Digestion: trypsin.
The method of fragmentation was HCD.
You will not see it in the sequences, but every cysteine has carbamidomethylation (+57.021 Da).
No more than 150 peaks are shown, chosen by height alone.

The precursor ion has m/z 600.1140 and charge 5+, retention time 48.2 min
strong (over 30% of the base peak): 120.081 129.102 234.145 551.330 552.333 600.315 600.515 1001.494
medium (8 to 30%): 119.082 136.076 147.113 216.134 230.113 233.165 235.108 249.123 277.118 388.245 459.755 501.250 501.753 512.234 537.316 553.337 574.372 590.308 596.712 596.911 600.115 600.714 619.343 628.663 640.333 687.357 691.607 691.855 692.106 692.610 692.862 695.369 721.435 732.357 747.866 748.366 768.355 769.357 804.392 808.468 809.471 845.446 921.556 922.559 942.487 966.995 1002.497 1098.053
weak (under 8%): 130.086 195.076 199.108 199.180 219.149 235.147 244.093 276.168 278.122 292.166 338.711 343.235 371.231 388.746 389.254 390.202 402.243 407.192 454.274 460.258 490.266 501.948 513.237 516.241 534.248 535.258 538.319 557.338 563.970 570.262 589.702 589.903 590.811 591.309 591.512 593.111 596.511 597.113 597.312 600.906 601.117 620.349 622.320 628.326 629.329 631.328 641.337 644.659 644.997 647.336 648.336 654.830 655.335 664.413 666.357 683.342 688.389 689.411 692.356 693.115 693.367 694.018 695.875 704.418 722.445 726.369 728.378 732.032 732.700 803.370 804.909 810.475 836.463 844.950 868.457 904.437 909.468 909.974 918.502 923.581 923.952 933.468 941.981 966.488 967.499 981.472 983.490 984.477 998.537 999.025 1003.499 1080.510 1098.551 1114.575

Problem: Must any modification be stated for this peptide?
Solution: No modifications to list.

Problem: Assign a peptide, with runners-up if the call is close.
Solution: TQKKAFVDFNEGEIKFIPTYKYDSK
Certainty: very high

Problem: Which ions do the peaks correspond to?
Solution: [(120.081, "imm(F)"), (129.102, "y1-H2O"), (130.086, "y1-NH3"), (136.076, "imm(Y)"), (147.113, "y1"), (216.134, "y2-H2O"), (230.113, "b2"), (234.145, "y2"), (235.147, "y2 isotope"), (371.231, "internal EIK"), (389.254, "internal IKF"), (402.243, "b7++"), (407.192, "internal KYD"), (459.755, "b8++"), (460.258, "b8++ isotope"), (490.266, "internal PTYK"), (501.250, "y8++"), (501.753, "y8++ isotope"), (512.234, "y4"), (513.237, "y4 isotope"), (557.338, "b5"), (590.308, "b10++"), (590.811, "b10++ isotope"), (591.309, "b10++ 2nd isotope"), (596.511, "precursor-H2O^5"), (596.712, "precursor-NH3^5"), (596.911, "precursor-NH3^5 isotope"), (597.113, "precursor-NH3^5 2nd isotope"), (597.312, "precursor-NH3^5 3rd isotope"), (600.115, "precursor^5"), (622.320, "y5-H2O"), (628.326, "b16+++"), (628.663, "b16+++ isotope"), (631.328, "y10++"), (640.333, "y5"), (641.337, "y5 isotope"), (644.659, "y16+++"), (644.997, "y16+++ isotope"), (654.830, "b11++"), (655.335, "b11++ isotope"), (683.342, "b12++"), (695.369, "y11++"), (695.875, "y11++ isotope"), (704.418, "b6"), (732.032, "y18+++"), (747.866, "b13++"), (748.366, "b13++ isotope"), (768.355, "internal PTYKYD"), (769.357, "internal PTYKYD isotope"), (804.392, "b14++"), (844.950, "y14++"), (845.446, "y14++ isotope"), (868.457, "b15++"), (904.437, "y7"), (909.468, "y15++"), (909.974, "y15++ isotope"), (918.502, "b8"), (933.468, "b16-NH3++"), (941.981, "b16++"), (942.487, "b16++ isotope"), (966.488, "y16++"), (966.995, "y16++ isotope"), (967.499, "y16++ 2nd isotope"), (983.490, "y8-H2O"), (984.477, "y8-NH3"), (998.537, "b17++"), (1001.494, "y8"), (1002.497, "y8 isotope"), (1003.499, "y8 2nd isotope"), (1114.575, "y9")]

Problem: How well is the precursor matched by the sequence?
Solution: The calculated m/z is 600.1139, so the error is +0.2 ppm.

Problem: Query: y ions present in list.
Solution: y1, y2, y4, y5, y7, y8, y9, y10, y11, y14, y15, y16 and y18.

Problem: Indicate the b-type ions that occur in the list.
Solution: b2, b5, b6, b7, b8, b10, b11, b12, b13, b14, b15, b16 and b17.

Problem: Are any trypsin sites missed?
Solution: The enzyme failed to cut after K3, K4, K15 and K21, giving a count of 4.